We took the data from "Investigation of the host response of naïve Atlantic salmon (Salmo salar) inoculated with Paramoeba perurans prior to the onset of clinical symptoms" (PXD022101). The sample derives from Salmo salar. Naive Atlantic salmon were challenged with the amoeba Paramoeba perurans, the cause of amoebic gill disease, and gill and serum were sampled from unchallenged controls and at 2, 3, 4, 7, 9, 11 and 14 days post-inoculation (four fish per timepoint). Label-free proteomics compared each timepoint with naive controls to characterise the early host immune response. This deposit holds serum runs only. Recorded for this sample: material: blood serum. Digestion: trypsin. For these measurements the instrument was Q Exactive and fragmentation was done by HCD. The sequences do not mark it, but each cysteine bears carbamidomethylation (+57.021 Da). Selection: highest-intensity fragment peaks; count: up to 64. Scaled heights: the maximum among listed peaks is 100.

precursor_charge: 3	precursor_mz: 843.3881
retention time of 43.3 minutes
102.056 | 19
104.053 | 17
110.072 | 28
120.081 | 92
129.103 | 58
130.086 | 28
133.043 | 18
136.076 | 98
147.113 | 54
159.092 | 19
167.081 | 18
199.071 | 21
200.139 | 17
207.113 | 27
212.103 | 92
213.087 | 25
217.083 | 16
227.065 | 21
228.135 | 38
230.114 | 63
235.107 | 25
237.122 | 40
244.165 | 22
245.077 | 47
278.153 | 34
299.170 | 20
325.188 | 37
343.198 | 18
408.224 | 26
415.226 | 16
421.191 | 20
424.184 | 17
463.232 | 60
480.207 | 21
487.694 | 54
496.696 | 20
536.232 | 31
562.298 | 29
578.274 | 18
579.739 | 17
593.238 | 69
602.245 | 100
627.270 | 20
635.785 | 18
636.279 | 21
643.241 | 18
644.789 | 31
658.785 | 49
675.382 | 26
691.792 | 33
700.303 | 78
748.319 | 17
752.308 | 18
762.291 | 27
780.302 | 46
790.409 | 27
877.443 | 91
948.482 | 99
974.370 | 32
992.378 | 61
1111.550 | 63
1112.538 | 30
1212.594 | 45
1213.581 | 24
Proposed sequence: EDFGGHHPDPNLTYASDLVNAMK
P(correct): 99%
Close rivals: none close
Modifications: none
Chemical formula: C110H162N30O37S
Share of listed intensity explained: 76%
Bonds covered: 15 of 22
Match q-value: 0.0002
Observed mass: 2527.142 Da
Order taken from the database: E1-D2, F3-H6, P8-D9, P10-N11, N20-A21
Fragment annotation: a1 at 102.06; M immonium at 104.05; H immonium at 110.07; F immonium at 120.08; y1-H2O at 129.10; y1-NH3 at 130.09; Y immonium at 136.08; y1 at 147.11; int. NL-CO at 200.14; int. YA-CO at 207.11; int. PN at 212.10; int. PD at 213.09; a2 at 217.08; b2-H2O at 227.07; int. NL at 228.14; int. YA at 235.11; b2 at 245.08; y2 at 278.15; int. PNL at 325.19; int. PDPN at 424.18; y4 at 463.23; b9-H2O²⁺ at 487.69; b9²⁺ at 496.70; y5 at 562.30; b11-H2O²⁺ at 593.24; b11²⁺ at 602.25; b6 at 643.24; b12²⁺ at 658.79; y6 at 675.38; b13-H2O²⁺ at 700.30; a7 at 752.31; b7-H2O at 762.29; b7 at 780.30; y7 at 790.41; y8 at 877.44; y9 at 948.48; b9-H2O at 974.37; b9 at 992.38; y10 at 1111.55; y11 at 1212.59